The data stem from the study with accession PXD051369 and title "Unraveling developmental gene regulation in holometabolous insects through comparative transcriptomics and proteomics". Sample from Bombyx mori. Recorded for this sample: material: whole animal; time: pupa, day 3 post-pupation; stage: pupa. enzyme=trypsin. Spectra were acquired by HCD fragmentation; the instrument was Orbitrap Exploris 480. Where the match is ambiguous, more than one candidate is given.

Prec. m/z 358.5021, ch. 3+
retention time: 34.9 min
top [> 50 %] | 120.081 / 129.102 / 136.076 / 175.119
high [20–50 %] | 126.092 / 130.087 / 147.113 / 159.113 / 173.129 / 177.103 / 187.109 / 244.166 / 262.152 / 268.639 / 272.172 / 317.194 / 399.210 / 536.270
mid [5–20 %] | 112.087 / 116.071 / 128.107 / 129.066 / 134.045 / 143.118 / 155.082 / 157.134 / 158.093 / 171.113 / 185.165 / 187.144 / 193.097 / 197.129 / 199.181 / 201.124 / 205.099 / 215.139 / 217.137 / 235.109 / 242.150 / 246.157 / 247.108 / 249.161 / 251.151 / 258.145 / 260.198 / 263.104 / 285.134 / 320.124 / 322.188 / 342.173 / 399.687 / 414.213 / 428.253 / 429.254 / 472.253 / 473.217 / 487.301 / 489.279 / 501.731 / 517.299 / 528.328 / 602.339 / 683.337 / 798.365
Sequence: AGFDFHHSR
Est. probability: 0.99
PTMs: none
Molecular formula: C48H64N16O13
Share of listed intensity explained: 35%
Backbone bonds with an ion: 8 of 8
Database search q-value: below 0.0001
Protein: Nudix hydrolase domain-containing protein (101736441, A0A8R2AQ90)
Observed mass: 1072.484 Da
Residues whose order the peaks leave open: none
Fragment assignments: 112.087 -> imm. R-NH3 | 120.081 -> imm. F | 129.066 -> b2 | 158.093 -> y1-NH3 | 175.119 -> y1 | 262.152 -> y2 | 268.639 -> y4^2 | 320.124 -> internal GFD | 342.173 -> y5^2 | 399.210 -> y3 | 399.687 -> y6^2 | 473.217 -> y7^2 | 501.731 -> y8^2 | 536.270 -> y4 | 683.337 -> y5 | 798.365 -> y6